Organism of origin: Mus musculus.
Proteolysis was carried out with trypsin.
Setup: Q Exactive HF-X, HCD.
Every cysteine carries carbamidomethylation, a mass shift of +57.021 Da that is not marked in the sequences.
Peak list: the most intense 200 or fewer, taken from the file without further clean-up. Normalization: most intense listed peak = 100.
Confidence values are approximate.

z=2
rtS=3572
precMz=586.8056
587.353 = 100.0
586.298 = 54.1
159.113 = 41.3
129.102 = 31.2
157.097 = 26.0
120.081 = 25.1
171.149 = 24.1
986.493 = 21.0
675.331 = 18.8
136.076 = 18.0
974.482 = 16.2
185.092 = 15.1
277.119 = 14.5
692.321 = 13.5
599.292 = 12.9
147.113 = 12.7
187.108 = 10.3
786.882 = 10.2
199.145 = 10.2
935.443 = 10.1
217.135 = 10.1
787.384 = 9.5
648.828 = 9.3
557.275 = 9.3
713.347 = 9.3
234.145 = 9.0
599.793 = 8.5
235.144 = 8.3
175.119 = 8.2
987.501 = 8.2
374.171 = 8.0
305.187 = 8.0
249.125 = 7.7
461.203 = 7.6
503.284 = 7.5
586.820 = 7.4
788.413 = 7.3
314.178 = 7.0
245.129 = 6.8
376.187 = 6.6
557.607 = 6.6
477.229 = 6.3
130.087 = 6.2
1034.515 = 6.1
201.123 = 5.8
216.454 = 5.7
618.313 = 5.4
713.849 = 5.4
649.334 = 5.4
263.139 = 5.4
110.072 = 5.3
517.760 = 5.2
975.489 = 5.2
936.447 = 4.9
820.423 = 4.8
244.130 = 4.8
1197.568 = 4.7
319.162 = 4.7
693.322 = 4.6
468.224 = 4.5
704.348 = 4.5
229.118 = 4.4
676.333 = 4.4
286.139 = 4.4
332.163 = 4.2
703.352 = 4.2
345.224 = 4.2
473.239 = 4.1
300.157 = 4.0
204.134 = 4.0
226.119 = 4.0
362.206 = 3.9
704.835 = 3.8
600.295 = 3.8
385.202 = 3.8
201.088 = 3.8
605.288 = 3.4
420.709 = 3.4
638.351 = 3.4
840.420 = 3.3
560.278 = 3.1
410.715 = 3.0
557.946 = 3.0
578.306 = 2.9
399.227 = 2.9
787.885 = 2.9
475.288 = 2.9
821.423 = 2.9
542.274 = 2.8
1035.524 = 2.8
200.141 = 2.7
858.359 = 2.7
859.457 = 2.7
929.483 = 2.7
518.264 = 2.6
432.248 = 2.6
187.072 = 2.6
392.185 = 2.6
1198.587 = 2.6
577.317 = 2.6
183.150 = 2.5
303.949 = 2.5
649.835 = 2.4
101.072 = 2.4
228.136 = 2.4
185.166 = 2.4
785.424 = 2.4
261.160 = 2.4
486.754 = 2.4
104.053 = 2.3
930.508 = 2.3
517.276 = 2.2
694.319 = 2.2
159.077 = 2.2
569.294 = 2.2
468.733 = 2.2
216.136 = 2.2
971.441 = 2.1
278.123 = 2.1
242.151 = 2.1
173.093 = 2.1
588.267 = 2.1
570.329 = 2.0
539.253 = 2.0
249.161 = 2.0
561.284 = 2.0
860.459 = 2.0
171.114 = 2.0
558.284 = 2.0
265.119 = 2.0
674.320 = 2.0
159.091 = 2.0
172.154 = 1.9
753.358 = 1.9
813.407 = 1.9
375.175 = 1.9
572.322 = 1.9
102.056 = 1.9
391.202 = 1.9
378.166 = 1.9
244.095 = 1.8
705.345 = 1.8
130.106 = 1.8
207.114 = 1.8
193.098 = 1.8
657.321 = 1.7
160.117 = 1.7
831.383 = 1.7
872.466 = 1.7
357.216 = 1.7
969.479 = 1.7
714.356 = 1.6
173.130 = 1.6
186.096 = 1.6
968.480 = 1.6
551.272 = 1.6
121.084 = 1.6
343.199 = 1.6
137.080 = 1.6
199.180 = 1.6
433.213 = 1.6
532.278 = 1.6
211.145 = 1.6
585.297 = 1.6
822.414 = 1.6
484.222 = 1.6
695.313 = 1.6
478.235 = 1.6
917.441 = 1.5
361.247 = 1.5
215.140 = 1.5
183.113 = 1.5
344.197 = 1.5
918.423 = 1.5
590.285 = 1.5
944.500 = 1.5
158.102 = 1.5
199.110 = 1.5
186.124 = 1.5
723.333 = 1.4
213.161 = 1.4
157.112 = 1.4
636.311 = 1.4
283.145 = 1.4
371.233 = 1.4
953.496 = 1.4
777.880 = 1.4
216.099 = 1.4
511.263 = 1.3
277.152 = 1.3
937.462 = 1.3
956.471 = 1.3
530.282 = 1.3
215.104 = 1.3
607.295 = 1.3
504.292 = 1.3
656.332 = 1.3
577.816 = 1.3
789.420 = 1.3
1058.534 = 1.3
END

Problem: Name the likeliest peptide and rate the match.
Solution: SVGGSFYLQSK
Match probability: 0.90

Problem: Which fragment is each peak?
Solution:
  159.11 a2
  129.10 y1-H2O
  120.08 imm F
  986.49 y9
  136.08 imm Y
  147.11 y1
  187.11 b2
  234.15 y2
  987.50 y9 iso1
  130.09 y1-NH3
  244.13 b3
  226.12 b3-H2O
  362.21 y3
  638.35 y5
  475.29 y4
  929.48 y8
  101.07 imm Q
  785.42 y6
  216.14 a3
  130.11 y1-H2O iso1
  160.12 a2 iso1
  872.47 y7
  969.48 y9-NH3
  968.48 y9-H2O
  121.08 imm F iso1
  137.08 imm Y iso1
  344.20 y3-H2O
  283.15 b4-H2O
Probably mixed in: SPFEVYVDKSQGDASK/3 at m/z 586.29, with b2 185.09, b3 332.16, b4 461.20, y5 477.23, y6 605.29, y7 692.32, b6 723.33, y8 820.42, y9 935.44, y10 1034.52